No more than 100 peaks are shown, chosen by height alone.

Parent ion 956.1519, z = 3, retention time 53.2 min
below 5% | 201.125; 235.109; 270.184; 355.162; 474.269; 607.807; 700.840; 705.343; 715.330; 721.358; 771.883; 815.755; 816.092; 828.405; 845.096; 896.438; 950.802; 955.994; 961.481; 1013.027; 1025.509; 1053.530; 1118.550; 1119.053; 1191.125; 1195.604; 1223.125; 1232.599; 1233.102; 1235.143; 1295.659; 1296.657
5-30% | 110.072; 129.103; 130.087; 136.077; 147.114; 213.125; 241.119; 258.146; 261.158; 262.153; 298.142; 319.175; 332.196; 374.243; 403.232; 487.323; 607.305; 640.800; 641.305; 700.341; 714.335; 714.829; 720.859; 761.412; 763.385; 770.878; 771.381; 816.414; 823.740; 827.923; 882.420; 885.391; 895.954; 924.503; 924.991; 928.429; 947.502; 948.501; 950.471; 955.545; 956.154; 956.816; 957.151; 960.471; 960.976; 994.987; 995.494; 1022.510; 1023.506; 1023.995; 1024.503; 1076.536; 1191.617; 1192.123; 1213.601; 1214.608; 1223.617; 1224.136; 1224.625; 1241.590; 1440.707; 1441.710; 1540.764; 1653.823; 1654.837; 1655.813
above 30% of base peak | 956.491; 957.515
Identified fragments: imm H at 110.072; y1-18 at 129.103; y1-17 at 130.087; y1 at 147.114; int VT at 201.125; y2-17 at 258.146; y3 at 332.196; int FLI at 374.243; y4 at 403.232; y5 at 474.269; y11^2 at 607.305; y11^2+i at 607.807; b11^2 at 640.800; b11^2+i at 641.305; b12^2 at 714.335; y8 at 761.412; b13^2 at 770.878; b13^2+i at 771.381; b13^2+2i at 771.883; b15^2 at 895.954; y9 at 947.502; y9+i at 948.501; precursor-17^3 at 950.471; precursor-17^3+i at 950.802; precursor^3 at 956.154; b16^2 at 960.471; b16^2+i at 960.976; b16^2+2i at 961.481; b9 at 1022.510; b9+i at 1023.506; y10 at 1076.536; y11-18 at 1195.604; y11 at 1213.601; y11+i at 1214.608; b21-18^2 at 1223.617; b21^2 at 1232.599; b21^2+i at 1233.102; b13 at 1540.764; b14 at 1653.823; b14+i at 1654.837
Candidate sequences:
  LVADRNTHDEEFLIHEWSVTAAGQK (90%)
Molecular formula: C126H192N36O41
Monoisotopic mass: 2865.4046 Da
Intensity explained: 43%
Bonds covered: 12 of 24
Organism: Saccharomyces cerevisiae

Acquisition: The sample comes from Saccharomyces cerevisiae. Experimental condition: material: mitochondria; genotype: fmp40 deletion; method: Orbitrap Exploris 480, DDA positive mode. Digested with trypsin. Peptide fragmentation: HCD.